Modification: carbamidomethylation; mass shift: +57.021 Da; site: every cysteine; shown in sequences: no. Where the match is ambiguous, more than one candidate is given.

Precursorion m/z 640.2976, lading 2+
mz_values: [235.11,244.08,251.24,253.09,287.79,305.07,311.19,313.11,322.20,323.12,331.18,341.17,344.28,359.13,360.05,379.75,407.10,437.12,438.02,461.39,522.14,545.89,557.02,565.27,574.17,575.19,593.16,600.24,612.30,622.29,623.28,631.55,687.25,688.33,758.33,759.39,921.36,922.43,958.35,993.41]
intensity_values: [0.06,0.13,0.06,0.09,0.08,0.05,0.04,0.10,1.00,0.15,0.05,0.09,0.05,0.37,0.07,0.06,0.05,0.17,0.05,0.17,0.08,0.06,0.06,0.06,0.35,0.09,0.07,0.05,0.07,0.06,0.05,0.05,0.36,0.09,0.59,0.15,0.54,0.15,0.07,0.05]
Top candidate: DGWYALHDFR
Est. probability: 99%
Modified residues: none
Calculated mass: 1278.5782 Da
Mass error: +1.9 ppm
Intensity explained: 78%
Bond coverage: 6 of 9
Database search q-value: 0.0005
Protein match: Coproheme decarboxylase (chdC, P39645)
Taxon: Bacillus subtilis
Observed mass: 1278.581 Da
Residues the ladder does not order: D1-W3, F9-R10
Annotated peaks: 322.20 -> y2+, 437.12 -> y3+, 574.17 -> y4+, 687.25 -> y5+, 344.28 -> y5++, 758.33 -> y6+, 379.75 -> y6++, 921.36 -> y7+, 461.39 -> y7++, 359.13 -> b3+, 522.14 -> b4+, 593.16 -> b5+, 958.35 -> b8+, 305.07 -> y2-NH3+, 341.17 -> b3-H2O+, 331.18 -> a3+, 565.27 -> a5+, 360.05 -> b3+ iso1, 438.02 -> y3+ iso1, 688.33 -> y5+ iso1, 759.39 -> y6+ iso1, 922.43 -> y7+ iso1

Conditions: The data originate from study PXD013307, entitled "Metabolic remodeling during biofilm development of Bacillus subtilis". In terms of species, the sample is from Bacillus subtilis subsp. subtilis NCIB 3610 = ATCC 6051 = DSM 10. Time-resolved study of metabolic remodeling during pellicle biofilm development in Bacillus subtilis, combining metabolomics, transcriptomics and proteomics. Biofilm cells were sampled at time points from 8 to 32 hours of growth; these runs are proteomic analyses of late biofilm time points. Conditions of this sample: strain: NCIB 3610; material: pellicle biofilm cells; time: 32 h. The protease here was trypsin. Peptides were fragmented with HCD. Low-resolution MS/MS; allow 0.5 m/z on fragment masses.